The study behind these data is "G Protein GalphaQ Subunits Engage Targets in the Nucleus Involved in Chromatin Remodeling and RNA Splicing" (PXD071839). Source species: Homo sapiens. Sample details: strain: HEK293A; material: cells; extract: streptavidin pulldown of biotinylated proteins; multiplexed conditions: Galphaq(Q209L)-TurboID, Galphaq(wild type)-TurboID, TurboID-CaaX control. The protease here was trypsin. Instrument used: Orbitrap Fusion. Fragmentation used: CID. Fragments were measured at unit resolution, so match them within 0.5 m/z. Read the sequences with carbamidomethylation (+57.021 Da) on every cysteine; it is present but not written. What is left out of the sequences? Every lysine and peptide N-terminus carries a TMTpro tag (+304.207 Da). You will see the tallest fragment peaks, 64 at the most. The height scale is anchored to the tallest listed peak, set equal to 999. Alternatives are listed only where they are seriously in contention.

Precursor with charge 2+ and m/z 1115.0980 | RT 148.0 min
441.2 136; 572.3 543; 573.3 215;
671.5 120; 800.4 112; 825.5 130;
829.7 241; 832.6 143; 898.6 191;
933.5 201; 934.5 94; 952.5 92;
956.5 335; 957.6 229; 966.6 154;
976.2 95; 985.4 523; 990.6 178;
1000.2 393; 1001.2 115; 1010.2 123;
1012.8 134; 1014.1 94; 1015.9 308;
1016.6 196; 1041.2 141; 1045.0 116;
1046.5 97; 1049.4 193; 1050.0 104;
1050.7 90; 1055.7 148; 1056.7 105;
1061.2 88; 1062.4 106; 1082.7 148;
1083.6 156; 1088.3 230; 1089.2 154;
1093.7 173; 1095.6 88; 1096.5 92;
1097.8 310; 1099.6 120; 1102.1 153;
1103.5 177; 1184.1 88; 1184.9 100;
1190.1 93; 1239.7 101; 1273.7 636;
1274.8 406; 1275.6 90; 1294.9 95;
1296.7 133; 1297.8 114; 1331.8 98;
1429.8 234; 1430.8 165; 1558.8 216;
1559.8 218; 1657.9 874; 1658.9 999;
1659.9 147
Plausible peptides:
1. LEGDLTGPSVGVEVPDVEL (0.90)
Elemental formula: C92[13C]7H162N20[15N]2O35; Theoretical neutral mass: 2228.1748 Da; Error: +3.0 ppm; Matched intensity: 51%; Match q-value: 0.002; Organism: Homo sapiens; Peptide ends: one end was not made by the enzyme; Stretches of unproven order: L1-L5, P8-S9, G11-V12, P15-L19
Fragment ions:
441.2 136 unassigned; 572.3 543 y5; 573.3 215 y5 iso1;
671.5 120 y6; 800.4 112 y7; 825.5 130 unassigned;
829.7 241 unassigned; 832.6 143 b5; 898.6 191 unassigned;
933.5 201 b6; 934.5 94 b6 iso1; 952.5 92 unassigned;
956.5 335 y9; 957.6 229 y9 iso1; 966.6 154 unassigned;
976.2 95 unassigned; 985.4 523 unassigned; 990.6 178 b7;
1000.2 393 unassigned; 1001.2 115 unassigned; 1010.2 123 unassigned;
1012.8 134 unassigned; 1014.1 94 unassigned; 1015.9 308 unassigned;
1016.6 196 unassigned; 1041.2 141 unassigned; 1045.0 116 unassigned;
1046.5 97 unassigned; 1049.4 193 unassigned; 1050.0 104 unassigned;
1050.7 90 unassigned; 1055.7 148 y10; 1056.7 105 y10 iso1;
1061.2 88 unassigned; 1062.4 106 unassigned; 1082.7 148 unassigned;
1083.6 156 unassigned; 1088.3 230 unassigned; 1089.2 154 unassigned;
1093.7 173 unassigned; 1095.6 88 unassigned; 1096.5 92 unassigned;
1097.8 310 unassigned; 1099.6 120 unassigned; 1102.1 153 unassigned;
1103.5 177 unassigned; 1184.1 88 unassigned; 1184.9 100 unassigned;
1190.1 93 unassigned; 1239.7 101 y12; 1273.7 636 b10;
1274.8 406 b10 iso1; 1275.6 90 unassigned; 1294.9 95 unassigned;
1296.7 133 y13; 1297.8 114 y13 iso1; 1331.8 98 unassigned;
1429.8 234 b12; 1430.8 165 b12 iso1; 1558.8 216 b13;
1559.8 218 b13 iso1; 1657.9 874 b14; 1658.9 999 b14 iso1;
1659.9 147 unassigned